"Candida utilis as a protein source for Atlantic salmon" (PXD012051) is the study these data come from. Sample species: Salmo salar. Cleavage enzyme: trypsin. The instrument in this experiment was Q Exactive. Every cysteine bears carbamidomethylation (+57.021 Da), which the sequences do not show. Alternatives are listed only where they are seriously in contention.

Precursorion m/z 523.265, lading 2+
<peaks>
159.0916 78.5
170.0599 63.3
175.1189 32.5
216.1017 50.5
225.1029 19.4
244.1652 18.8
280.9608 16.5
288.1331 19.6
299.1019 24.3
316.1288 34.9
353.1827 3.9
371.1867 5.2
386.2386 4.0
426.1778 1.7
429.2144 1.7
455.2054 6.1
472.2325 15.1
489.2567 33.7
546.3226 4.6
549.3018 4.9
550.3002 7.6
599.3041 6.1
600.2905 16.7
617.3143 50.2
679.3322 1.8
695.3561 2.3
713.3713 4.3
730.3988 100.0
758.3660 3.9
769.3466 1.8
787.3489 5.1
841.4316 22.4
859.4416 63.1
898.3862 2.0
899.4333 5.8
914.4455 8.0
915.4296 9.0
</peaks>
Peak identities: 159.0916: W immonium | 175.1189: y_1 | 288.1331: a_2 | 316.1288: b_2 | 429.2144: b_3 | 472.2325: y_3-NH3 | 489.2567: y_3 | 599.3041: y_4-H2O | 600.2905: y_4-NH3 | 617.3143: y_4 | 713.3713: y_5-NH3 | 730.3988: y_5 | 841.4316: y_6-H2O | 859.4416: y_6
Candidate: WEIQWQR, confident, 99%
Molecular formula: C49H68N14O12
Calculated mass: 1044.5141 Da
Share of listed intensity explained: 64%
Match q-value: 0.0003
From protein: von Willebrand factor (vwf, A0ABM3CDC4)
Location: 1583-1589
Taxon: Salmo salar
Precursor neutral mass: 1044.515 Da